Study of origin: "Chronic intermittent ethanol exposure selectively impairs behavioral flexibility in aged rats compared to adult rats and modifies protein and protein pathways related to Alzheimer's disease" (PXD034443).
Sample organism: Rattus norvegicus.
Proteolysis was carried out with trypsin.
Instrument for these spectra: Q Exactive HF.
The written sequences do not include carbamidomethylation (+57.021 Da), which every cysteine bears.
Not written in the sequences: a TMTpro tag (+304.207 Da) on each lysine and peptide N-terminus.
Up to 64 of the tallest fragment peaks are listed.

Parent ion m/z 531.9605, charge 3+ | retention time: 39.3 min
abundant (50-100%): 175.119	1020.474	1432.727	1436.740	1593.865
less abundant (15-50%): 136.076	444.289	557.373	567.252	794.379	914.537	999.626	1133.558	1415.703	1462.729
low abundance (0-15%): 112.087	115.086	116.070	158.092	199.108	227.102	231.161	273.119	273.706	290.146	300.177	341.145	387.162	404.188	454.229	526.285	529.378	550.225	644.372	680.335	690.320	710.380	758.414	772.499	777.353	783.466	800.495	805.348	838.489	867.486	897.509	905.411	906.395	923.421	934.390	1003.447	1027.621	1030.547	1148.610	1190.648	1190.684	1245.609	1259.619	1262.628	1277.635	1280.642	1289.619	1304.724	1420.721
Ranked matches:
1) RLPENLYNDR 99%
Formula: C63[13C]7H113N19[15N]2O21
Precursor error: +0.1 ppm
Explained intensity: 58%
Neutral mass: 1592.860 Da
Labelled peaks: immonium R-NH3 at 112.087; immonium Y at 136.076; y1-NH3 at 158.092; y1 at 175.119; internal-PE-CO at 199.108; internal-PE at 227.102; b1 2+ at 231.161; y2-NH3 at 273.119; y2 at 290.146; internal-PEN at 341.145; y3-NH3 at 387.162; y3 at 404.188; internal-LPEN at 454.229; p-NH3 3+ at 526.285; y4-NH3 at 550.225; b2-NH3 at 557.373; y4 at 567.252; y5 at 680.335; b9 2+ at 710.380; a4 at 772.499; y6-NH3 at 777.353; b4-NH3 at 783.466; y6 at 794.379; b4 at 800.495; b5-NH3 at 897.509; y7-H2O at 905.411; y7-NH3 at 906.395; b5 at 914.537; y7 at 923.421; a6 at 999.626; y8-NH3 at 1003.447; y8 at 1020.474; b6 at 1027.621; y9 at 1133.558; b7 at 1190.684; b8 at 1304.724; p at 1593.865